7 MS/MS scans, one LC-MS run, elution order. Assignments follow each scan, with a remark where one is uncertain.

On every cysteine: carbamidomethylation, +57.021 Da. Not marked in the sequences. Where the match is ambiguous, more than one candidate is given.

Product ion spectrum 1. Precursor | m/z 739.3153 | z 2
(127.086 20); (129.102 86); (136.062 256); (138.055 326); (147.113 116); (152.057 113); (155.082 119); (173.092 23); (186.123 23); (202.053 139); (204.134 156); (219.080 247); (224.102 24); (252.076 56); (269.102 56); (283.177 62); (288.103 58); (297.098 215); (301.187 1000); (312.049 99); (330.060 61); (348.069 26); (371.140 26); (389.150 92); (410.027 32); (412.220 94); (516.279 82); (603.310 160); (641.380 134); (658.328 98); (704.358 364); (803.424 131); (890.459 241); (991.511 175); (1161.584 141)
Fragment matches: y3 301.187, y7 704.358, b2 219.080, y9 890.459, y10 991.511, y6 603.310, y2 204.134, y12-H3PO4 1161.584, y8 803.424, b2-CH4SO 155.082, y1 147.113, y4-NH3 412.220, b4-H3PO4 389.150, y1-H2O 129.102, y5 516.279, y3-H2O 283.177, b3-H3PO4 288.103, y2-H2O 186.123
Putative peptide: AM[+15.9949]S[+79.9663]TTSVTSSQPGK
Estimated confidence: 95%
Explained intensity: 66%; Bond coverage: 10 of 13; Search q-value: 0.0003; Order not shown by the fragments: A1-M2, S3-T4, S10-Q11

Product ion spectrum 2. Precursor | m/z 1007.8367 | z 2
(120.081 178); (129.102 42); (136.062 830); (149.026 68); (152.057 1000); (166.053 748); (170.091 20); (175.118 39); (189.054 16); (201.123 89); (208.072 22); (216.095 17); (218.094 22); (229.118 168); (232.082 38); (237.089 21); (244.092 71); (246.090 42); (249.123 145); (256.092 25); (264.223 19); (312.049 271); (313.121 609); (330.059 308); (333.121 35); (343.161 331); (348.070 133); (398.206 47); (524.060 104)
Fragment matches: y1 166.053, y2 313.121, b3 343.161, imm. F 120.081, b2 229.118, y2-CH4SO 249.123, a2 201.123, int. NMS 333.121
Putative peptide: VENMSSNQDGNDS[+79.9663]DEFM[+15.9949]
Estimated confidence: 40%
Competing matches: VENMSS[+79.9663]NQDGNDSDEFM[+15.9949] 25%; VENMS[+79.9663]SNQDGNDSDEFM[+15.9949] 20%
Same sequence; the site is what is uncertain.

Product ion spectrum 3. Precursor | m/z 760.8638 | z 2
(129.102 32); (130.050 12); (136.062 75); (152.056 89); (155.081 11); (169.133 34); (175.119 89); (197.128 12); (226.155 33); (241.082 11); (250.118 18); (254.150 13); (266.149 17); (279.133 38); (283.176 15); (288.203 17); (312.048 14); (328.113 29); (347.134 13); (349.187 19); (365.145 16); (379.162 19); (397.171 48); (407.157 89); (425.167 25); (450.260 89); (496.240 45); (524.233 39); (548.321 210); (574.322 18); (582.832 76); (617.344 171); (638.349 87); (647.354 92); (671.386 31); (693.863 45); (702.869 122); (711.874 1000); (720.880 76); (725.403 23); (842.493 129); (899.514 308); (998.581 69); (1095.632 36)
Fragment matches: p-H3PO4++ 711.874, y8 899.514, y10++ 548.321, y5 617.344, y7 842.493, y12-H3PO4++ 647.354, y8++ 450.260, y1 175.119, y11-H3PO4++ 582.832, y9 998.581, b5-H3PO4 524.233, y10 1095.632, int. PV-CO 169.133, int. PK 226.155, b3-H3PO4 328.113, b4-H3PO4 425.167, y2 288.203, int. GPK 283.176, int. PVG 254.150, b1 130.050, int. PV 197.128, b2-H2O 241.082, int. GP 155.081
Putative peptide: [+42.0106]-SES[+79.9663]PVGPKPTMLR
Estimated confidence: 99%
Explained intensity: 73%; Bond coverage: 8 of 12; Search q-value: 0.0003; Order not shown by the fragments: E2-S3, P7-K8, P9-M11

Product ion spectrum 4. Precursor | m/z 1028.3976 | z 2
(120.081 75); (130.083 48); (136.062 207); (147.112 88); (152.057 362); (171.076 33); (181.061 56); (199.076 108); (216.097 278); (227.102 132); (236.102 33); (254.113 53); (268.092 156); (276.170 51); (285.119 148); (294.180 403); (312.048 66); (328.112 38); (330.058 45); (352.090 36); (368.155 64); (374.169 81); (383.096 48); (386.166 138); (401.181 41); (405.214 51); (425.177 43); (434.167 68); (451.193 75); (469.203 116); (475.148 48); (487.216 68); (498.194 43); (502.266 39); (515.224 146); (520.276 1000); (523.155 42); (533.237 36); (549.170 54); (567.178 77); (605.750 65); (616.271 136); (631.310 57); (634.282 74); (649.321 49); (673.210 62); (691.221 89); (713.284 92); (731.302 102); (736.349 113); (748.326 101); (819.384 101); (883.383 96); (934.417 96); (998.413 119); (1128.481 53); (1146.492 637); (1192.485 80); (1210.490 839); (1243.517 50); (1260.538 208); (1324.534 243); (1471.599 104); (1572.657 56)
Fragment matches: y4 520.276, y10 1210.490, y10-CH4SO 1146.492, y2 294.180, b2 216.097, y11 1324.534, y11-CH4SO 1260.538, b3-H3PO4 285.119, b4-H3PO4 386.166, int. EP 227.102, y8 998.413, y6 736.349, y12 1471.599, b7-H3PO4 748.326, y7-CH4SO 819.384, y7 883.383, y8-CH4SO 934.417, int. PDDM[+15.9949]SE 691.221, y1 147.112, int. PEF 374.169, y10-H2O 1192.485, b5-H2O 567.178, imm. F 120.081, b6-H3PO4 634.282, b5-H3PO4 487.216, y10++ 605.750, y5-H2O 631.310, y13 1572.657, y3-H2O 405.214, y2-H2O 276.170, y5 649.321, int. PDDM[+15.9949] 475.148, b3 383.096, y4-H2O 502.266, int. PDD 328.112
Putative peptide: SQS[+79.9663]TTFNPDDM[+15.9949]SEPEFK
Estimated confidence: 98%
Explained intensity: 71%; Bond coverage: 13 of 16; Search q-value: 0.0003; Order not shown by the fragments: S1-Q2, P8-D9, P14-E15

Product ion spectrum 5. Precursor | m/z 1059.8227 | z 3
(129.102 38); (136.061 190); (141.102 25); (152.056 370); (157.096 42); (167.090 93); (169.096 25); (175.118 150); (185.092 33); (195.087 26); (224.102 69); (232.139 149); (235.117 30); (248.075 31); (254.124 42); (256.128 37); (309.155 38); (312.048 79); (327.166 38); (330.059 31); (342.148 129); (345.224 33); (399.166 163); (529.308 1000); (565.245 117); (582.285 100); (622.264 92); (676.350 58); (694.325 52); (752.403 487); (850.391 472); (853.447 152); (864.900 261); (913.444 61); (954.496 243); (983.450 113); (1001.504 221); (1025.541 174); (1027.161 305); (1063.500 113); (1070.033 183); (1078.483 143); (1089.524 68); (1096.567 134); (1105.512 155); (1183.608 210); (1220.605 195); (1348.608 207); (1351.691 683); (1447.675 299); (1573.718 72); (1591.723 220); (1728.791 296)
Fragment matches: y5 529.308, y15-H3PO4 1351.691, y8-H3PO4 752.403, y8 850.391, p-H3PO4+++ 1027.161, b15 1447.675, b18 1728.791, b18++ 864.900, y10-H3PO4 954.496, y22-H3PO4++ 1001.504, b17 1591.723, y13-H3PO4 1183.608, b14 1348.608, y26-H3PO4++ 1220.605, y23-H3PO4++ 1070.033, y11-H3PO4 1025.541, b4 399.166, y11-H2O 1105.512, y9-H3PO4 853.447, y1 175.118, y2 232.139, b11 1078.483, y12-H3PO4 1096.567, b3 342.148, b6-H2O 565.245, b21-H2O++ 983.450, b23++ 1063.500, b7-H2O 622.264, b17-H2O 1573.718, y15-H3PO4++ 676.350, int. PS-CO 157.096, int. PASA 327.166, int. PAS 256.128, y3 345.224, int. PS 185.092, int. HP 235.117, int. HG 195.087, int. PA-CO 141.102, int. PA 169.096
Putative peptide: [-17.0265]-QVMGPSGPGFHGNVVSGHPASAATTPGS[+79.9663]PSLGR
Estimated confidence: 99%
Explained intensity: 86%; Bond coverage: 13 of 32; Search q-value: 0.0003; Order not shown by the fragments: Q1-M3, P5-H11, G12-V14, S16-G17, P19-A23, P26-S28, P29-S30

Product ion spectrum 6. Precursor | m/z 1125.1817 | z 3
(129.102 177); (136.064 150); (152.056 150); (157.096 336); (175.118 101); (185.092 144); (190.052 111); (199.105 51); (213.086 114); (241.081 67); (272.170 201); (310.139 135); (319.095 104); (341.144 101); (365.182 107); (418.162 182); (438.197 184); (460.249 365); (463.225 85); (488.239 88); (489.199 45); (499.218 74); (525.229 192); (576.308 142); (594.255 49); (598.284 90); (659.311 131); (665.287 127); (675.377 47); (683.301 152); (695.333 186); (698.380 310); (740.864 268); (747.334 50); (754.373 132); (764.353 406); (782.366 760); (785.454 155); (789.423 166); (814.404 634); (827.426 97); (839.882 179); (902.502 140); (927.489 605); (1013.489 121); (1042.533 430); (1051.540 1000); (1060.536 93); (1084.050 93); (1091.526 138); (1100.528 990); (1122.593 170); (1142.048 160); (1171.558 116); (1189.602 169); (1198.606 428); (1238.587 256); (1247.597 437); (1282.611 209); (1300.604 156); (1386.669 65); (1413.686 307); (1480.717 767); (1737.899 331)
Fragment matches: y19-H3PO4++ 1051.540, y19++ 1100.528, b8 782.366, y7 814.404, y8 927.489, y22-H3PO4++ 1247.597, b8-H2O 764.353, y4 460.249, a2 157.096, y15 1737.899, y12 1413.686, b5 525.229, int. PPDQ 438.197, y20-H3PO4++ 1142.048, y11 1300.604, b7 683.301, b2 185.092, y19-H2O++ 1091.526, int. PPD 310.139, a8 754.373, b7-H2O 665.287, y10 1171.558, int. PD 213.086, y1 175.118, int. PDQ 341.144, int. PDQSAV 598.284, int. PDQSA 499.218, b6-H2O 594.255
Putative peptide: SPPDQSAVPNT[+79.9663]PPST[+79.9663]PVKLEEDLPQEPTSR
Estimated confidence: 65%
Competing matches: SPPDQSAVPNT[+79.9663]PPS[+79.9663]TPVKLEEDLPQEPTSR 35%
Same sequence; the site is what is uncertain.

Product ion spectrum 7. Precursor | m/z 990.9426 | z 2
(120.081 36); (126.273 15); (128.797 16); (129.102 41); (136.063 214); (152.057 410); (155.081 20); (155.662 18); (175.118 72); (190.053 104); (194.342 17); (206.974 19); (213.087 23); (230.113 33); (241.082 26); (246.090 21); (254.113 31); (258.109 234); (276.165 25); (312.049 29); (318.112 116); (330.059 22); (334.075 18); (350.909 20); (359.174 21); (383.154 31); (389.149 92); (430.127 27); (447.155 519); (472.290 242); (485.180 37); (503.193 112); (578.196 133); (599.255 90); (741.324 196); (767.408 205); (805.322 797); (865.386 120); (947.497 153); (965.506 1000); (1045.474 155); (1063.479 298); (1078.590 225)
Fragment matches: y9-H3PO4 965.506, b6 805.322, b3 447.155, y9 1063.479, y4 472.290, int. QE 258.109, y10-H3PO4 1078.590, y7-H3PO4 767.408, b6-CH4SO 741.324, y9-H2O 1045.474, b4 578.196, y7 865.386, b2 318.112, int. QEMN 503.193, b1 190.053, int. QEM 389.149, y1 175.118, int. QE-CO 230.113, b3-CH4SO 383.154, b2-CH4SO 254.113, b3-NH3 430.127, y2 276.165, int. MN 246.090, int. MNL 359.174
Putative peptide: [+42.0106]-M[+15.9949]QEMNLLPTPES[+79.9663]PVTR
Estimated confidence: 99%
Explained intensity: 80%; Bond coverage: 10 of 15; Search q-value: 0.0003; Order not shown by the fragments: N5-L6, P8-T9, P10-S12, P13-V14

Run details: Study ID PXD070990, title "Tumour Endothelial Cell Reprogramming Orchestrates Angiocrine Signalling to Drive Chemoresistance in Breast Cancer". The sample analysed here came from Mus musculus. Experimental condition: strain: MMTV-PyMT tumour-derived cancer cells; material: cultured tumour epithelial cells; time: 2 days; extract: phosphopeptides (TiO2 enrichment). For digestion, trypsin was used. MS instrument: Q Exactive.